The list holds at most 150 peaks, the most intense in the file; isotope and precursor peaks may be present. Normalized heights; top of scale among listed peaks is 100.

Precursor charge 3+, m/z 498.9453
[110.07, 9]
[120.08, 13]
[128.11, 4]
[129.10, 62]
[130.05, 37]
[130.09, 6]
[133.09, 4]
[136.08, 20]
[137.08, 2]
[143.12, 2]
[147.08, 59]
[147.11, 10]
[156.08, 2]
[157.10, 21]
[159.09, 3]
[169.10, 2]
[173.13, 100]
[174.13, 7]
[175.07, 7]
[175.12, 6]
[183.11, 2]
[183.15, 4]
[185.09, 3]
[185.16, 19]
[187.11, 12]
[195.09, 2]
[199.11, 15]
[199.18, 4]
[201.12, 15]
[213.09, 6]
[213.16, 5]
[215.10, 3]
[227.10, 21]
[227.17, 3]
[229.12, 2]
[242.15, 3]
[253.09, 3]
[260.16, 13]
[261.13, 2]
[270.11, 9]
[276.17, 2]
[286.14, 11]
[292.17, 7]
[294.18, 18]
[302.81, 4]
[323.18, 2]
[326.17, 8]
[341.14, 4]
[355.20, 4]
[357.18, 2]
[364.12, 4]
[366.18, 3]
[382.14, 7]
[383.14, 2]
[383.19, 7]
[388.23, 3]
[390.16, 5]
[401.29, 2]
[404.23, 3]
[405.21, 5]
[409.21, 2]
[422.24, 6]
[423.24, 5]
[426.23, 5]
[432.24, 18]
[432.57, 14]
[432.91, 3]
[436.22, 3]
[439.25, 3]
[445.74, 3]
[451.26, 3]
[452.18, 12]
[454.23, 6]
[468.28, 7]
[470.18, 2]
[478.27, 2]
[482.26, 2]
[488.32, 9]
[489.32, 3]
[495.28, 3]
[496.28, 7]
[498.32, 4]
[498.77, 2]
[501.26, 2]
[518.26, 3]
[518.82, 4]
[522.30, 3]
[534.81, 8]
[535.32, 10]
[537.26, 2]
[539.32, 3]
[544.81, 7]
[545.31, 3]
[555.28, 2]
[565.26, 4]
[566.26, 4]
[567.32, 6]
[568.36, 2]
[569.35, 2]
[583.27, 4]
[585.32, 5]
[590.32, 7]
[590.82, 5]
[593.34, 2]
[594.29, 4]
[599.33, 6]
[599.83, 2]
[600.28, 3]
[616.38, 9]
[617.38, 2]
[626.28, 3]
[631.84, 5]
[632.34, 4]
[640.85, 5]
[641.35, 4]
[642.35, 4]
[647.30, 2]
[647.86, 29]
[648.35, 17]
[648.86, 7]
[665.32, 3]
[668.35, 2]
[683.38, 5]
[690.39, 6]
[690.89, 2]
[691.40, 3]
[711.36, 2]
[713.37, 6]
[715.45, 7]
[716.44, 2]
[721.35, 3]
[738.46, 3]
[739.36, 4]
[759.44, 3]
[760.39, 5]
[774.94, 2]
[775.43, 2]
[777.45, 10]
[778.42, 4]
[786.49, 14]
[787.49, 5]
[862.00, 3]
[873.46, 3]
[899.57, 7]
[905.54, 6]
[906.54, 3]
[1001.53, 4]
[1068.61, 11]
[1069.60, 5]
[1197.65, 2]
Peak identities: 147.11: y1 +K | 294.18: y2 +F | 422.24: y3 +Q | 535.32: y4 +L | 777.45: y6 +EL | 905.54: y7 +K | 1068.61: y8 +Y | 534.81: y8++ | 1197.65: y9 +E | 599.33: y9++ | 647.86: y10++ +P | 432.24: y10+++ | 201.12: b2 +SL | 129.10: y1-H2O | 130.09: y1-NH3 | 276.17: y2-H2O | 404.23: y3-H2O | 405.21: y3-NH3 | 759.44: y6-H2O | 590.32: y9-H2O++ | 183.11: b2-H2O | 409.21: b4-H2O | 173.13: a2 | 390.16: internal PEY | 518.26: internal PEYK | 647.30: internal PEYKE | 760.39: internal PEYKEL | 120.08: imm F | 136.08: imm Y | 137.08: imm Y isotope | 174.13: a2 isotope | 432.57: y10+++ isotope | 432.91: y10+++ 2nd isotope | 590.82: y9-H2O++ isotope | 599.83: y9++ isotope
Best match: SLPEYKELLQFK (very strong)
Modifications: none
Formula: C71H111N15O20
Calculated monoisotopic mass: 1493.8130 Da
Error: +0.7 ppm
Share of listed intensity explained: 39%
Backbone bonds with an ion: 9 of 11
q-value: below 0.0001
Precursor neutral mass: 1493.814 Da
Probable second peptide in the scan: GVEAGPDLLQ, 2+, precursor 499.76. Ions: 147.08: y1 | 157.10: b2 | 260.16: y2 | 286.14: b3 | 357.18: b4 | 585.32: y5 | 626.28: b7 | 642.35: y6 | 739.36: b8

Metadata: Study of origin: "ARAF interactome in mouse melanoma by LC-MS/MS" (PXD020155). Sample: Mus musculus. Conditions of this sample: strain: NRAS-mutated mouse melanoma cells; material: cultured melanoma cells; medium: HAM F-12 with 10% fetal bovine serum; extract: anti-ARAF immunoprecipitation, on-bead tryptic digest. Enzyme used for proteolysis: trypsin. The measurements used Q Exactive HF-X as the mass spectrometer and HCD for fragmentation.